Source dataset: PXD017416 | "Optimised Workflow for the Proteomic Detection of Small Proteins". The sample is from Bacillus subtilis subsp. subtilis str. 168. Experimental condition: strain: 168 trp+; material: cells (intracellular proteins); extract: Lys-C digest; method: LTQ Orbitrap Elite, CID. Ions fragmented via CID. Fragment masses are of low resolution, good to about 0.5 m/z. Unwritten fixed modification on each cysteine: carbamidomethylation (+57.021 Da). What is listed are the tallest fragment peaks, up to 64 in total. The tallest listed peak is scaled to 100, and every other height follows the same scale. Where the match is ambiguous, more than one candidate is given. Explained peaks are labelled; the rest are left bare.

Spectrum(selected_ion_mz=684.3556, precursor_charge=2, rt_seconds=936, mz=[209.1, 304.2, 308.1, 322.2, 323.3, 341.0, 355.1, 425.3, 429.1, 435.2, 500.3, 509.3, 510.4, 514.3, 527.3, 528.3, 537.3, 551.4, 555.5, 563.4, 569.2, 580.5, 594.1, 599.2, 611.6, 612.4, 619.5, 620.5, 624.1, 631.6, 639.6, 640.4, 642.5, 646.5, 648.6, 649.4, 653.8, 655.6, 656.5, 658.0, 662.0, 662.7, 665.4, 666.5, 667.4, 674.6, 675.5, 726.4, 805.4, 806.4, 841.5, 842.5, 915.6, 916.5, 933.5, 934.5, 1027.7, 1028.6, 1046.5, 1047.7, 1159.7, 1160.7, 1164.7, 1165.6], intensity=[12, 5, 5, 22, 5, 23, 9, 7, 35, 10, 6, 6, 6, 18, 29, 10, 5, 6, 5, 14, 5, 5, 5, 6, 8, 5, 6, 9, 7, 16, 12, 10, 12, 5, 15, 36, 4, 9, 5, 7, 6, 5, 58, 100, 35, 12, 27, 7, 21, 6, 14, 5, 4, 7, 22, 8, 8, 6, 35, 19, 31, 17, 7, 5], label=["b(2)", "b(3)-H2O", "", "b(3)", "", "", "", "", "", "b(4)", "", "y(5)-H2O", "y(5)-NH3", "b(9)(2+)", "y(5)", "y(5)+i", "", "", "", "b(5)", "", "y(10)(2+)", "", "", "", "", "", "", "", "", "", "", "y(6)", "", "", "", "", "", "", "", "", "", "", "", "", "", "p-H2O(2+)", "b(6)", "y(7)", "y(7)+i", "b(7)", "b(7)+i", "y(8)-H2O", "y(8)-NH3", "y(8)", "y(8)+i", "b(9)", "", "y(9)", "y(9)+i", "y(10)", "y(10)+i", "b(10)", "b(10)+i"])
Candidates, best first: {"AHLLQYDSVHGK": "confident"}
Precursor mass error: -2.0 ppm; Intensity explained: 44%; Backbone bonds with an ion: 8 of 11; Protein's organism: Bacillus subtilis; Residues whose order the peaks leave open: A1-H2, S8-V9, G11-K12